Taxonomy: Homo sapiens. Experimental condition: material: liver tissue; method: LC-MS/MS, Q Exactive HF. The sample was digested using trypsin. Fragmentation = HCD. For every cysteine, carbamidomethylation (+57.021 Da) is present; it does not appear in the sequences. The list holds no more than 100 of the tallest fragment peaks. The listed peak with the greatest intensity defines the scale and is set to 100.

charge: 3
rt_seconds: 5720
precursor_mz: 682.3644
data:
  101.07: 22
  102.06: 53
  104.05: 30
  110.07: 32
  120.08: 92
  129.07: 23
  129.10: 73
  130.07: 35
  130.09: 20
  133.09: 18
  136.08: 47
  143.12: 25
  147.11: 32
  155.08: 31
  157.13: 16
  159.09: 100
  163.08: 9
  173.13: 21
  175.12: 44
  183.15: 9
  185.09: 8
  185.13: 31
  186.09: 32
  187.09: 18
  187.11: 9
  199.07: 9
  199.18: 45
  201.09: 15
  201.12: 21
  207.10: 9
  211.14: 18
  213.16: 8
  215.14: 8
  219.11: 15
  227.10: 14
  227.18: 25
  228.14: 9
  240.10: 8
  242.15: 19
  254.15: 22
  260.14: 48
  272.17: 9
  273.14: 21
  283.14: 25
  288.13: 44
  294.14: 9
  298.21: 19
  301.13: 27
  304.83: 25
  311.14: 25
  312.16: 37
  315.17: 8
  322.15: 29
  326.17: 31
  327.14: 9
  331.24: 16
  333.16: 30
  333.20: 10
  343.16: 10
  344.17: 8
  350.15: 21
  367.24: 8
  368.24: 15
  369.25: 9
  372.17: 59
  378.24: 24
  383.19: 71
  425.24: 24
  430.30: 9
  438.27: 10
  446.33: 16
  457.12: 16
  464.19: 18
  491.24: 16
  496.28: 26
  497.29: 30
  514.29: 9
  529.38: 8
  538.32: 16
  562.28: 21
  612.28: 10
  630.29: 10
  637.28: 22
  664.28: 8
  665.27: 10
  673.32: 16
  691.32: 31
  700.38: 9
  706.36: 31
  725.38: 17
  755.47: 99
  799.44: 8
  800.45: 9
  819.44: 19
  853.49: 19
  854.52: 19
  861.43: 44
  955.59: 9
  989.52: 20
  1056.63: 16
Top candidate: TWGADVINMTTVPEVVLAK via the M+1 peak
Chance of being right: 0.85
Modifications: none
Backbone bonds with an ion: 9 of 18
Organism: Homo sapiens
Precursor neutral mass: 2044.071 Da (M+1 peak)
Residues whose order the peaks leave open: T1-W2, G3-V6, I7-M9, T11-V12, P13-E14, L17-A18
Matched peaks:
* 102.06 = immonium E
* 104.05 = immonium M
* 129.10 = y1-H2O
* 130.09 = y1-NH3
* 147.11 = y1
* 159.09 = immonium W
* 201.12 = y2-NH3
* 260.14 = a2
* 288.13 = b2
* 326.17 = VPE internal
* 327.14 = b3-H2O
* 331.24 = y3
* 343.16 = GADV internal
* 378.24 = y7++
* 425.24 = VPEV internal
* 430.30 = y4
* 529.38 = y5
* 538.32 = PEVVL internal
* 612.28 = b6-H2O
* 630.29 = b6
* 755.47 = y7
* 955.59 = y9
* 1056.63 = y10